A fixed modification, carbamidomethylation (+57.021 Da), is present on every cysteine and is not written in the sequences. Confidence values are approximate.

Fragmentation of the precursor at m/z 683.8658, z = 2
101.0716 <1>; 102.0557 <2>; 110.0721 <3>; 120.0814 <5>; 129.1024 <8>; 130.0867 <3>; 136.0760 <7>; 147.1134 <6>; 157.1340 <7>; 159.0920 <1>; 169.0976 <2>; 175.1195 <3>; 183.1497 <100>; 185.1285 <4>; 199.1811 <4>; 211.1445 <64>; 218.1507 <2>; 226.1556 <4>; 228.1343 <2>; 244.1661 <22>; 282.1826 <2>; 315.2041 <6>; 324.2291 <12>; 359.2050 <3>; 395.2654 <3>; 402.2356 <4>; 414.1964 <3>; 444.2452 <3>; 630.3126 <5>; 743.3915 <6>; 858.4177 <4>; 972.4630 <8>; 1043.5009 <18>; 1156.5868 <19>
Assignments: 147.1134 (y1 +K); 244.1661 (y2 +P); 315.2041 (y3 +A); 444.2452 (y4 +E); 630.3126 (y6 +GE); 743.3915 (y7 +L); 858.4177 (y8 +D); 972.4630 (y9 +N); 1043.5009 (y10 +A); 1156.5868 (y11 +I); 211.1445 (b2 +PI); 324.2291 (b3 +I); 395.2654 (b4 +A); 129.1024 (y1-H2O); 130.0867 (y1-NH3); 226.1556 (y2-H2O); 183.1497 (a2); 157.1340 (internal IA-CO); 169.0976 (internal AP); 185.1285 (internal IA); 414.1964 (internal IAND); 102.0557 (Imm-E)
Possible identities: {"PIIANDLGEEAPK": 0.99}
Formula: C60H99N15O21 | Precursor error: +2.2 ppm | Protein match: HMG box domain-containing protein (SMACR_02857, A0A8S8ZTQ2) | Location: 130-142 | Precursor neutral mass: 1365.717 Da

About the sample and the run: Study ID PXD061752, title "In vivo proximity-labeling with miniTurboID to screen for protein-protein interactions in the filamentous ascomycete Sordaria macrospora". The sample analysed here came from Sordaria macrospora. Mycelium grown 3 days in BMM, biotin pulse; lysis, Strep-Tactin affinity capture of biotinylated proteins, SDS-PAGE, in-gel trypsin digestion, C18 StageTips; nanoLC C18 on Q Exactive HF, data-dependent top10 HCD; MaxQuant LFQ. Sample details: material: mycelium, biotin affinity-enriched proteins; medium: Biomalt maize medium. The digestion used trypsin. Measurements were performed with Q Exactive HF as the instrument. Peaks come from MaxQuant's processed lists, in which most multiply charged fragments are given as 1+.